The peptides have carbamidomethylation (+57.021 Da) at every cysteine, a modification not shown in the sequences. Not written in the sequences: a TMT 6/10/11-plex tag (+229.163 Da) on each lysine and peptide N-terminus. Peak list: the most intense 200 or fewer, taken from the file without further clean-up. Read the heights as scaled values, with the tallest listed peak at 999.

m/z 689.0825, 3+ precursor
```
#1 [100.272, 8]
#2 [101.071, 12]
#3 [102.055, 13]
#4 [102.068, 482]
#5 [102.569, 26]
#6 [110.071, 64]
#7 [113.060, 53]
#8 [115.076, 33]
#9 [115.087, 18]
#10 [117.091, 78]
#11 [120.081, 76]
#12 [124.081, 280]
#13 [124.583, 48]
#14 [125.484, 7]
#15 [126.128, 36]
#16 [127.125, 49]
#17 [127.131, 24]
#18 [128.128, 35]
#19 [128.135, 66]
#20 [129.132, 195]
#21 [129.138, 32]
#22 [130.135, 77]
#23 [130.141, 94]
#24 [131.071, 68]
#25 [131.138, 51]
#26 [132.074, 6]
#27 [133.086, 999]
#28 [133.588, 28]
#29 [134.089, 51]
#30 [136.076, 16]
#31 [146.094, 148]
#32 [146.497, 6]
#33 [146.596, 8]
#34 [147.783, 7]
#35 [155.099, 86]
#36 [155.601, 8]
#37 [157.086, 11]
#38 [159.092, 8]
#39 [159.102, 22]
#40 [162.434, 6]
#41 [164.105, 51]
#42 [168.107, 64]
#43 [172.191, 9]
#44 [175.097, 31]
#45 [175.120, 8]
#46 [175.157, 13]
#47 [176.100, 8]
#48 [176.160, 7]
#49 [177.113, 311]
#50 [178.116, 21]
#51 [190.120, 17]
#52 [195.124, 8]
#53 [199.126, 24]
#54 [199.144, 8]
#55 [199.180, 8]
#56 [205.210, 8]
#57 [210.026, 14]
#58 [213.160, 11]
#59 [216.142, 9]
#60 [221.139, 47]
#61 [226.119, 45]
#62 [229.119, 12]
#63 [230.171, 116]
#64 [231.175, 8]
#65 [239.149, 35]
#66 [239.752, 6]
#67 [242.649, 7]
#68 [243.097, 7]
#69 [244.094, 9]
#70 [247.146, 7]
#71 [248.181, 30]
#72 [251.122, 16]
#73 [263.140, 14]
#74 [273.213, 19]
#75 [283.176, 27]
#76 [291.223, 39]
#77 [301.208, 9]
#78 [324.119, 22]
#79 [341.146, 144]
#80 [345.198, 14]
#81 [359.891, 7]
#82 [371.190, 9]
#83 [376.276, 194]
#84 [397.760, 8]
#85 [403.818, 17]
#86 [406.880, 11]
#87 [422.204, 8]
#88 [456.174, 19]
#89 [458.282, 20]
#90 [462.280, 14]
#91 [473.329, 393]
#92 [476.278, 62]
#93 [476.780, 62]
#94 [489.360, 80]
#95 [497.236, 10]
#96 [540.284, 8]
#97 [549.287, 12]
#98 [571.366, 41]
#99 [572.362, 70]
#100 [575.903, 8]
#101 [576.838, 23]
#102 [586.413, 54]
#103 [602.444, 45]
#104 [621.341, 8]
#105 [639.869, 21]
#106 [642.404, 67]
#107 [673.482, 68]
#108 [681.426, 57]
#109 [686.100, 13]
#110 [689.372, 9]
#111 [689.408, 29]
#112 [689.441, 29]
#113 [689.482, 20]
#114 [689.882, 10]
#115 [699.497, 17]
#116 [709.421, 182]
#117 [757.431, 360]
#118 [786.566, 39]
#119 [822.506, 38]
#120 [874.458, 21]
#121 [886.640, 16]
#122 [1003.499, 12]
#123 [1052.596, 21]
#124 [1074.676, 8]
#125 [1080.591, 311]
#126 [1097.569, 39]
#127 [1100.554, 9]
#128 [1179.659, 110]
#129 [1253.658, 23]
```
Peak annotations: y1 +K (376.276), y2 +P (473.329), y3 +L (586.413), y4 +L (699.497), b1 +D (345.198), b2 +L (458.282), b3 +L (571.366), b4 +A (642.404), b5 +D (757.431), b8 +PQD (1097.569), b10 +VG (1253.658), internal DPQ (341.146), internal DPQD (456.174), internal PQDVG (497.236), immonium Q (101.071), whole tag (230.171), tag reporter (126.128), tag reporter (127.125), tag reporter (127.131), tag reporter (128.128), tag reporter (128.135), tag reporter (129.132), tag reporter (129.138), tag reporter (130.135), tag reporter (130.141), tag reporter (131.138), whole tag isotope (231.175)
Top candidate: DLLADPQDVGLLLPK, probability 0.99
Theoretical neutral mass: 2064.2236 Da; Share of listed intensity explained: 30%; Backbone bonds with an ion: 11 of 14; From protein: Gastric triacylglycerol lipase (LIPF, P07098); Protein positions: 343-357; Taxon: Homo sapiens

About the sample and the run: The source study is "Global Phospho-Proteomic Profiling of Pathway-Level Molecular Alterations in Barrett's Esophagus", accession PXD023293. This one is from Homo sapiens. Sample details: material: esophageal biopsy; multiplexed: Barrett's esophagus, paired adjacent normal and non-Barrett's control biopsies. Proteolysis: trypsin. The experiment used Q Exactive HF-X as its mass spectrometer. Where isotope peaks gave a fragment's charge, it was converted to its singly charged m/z.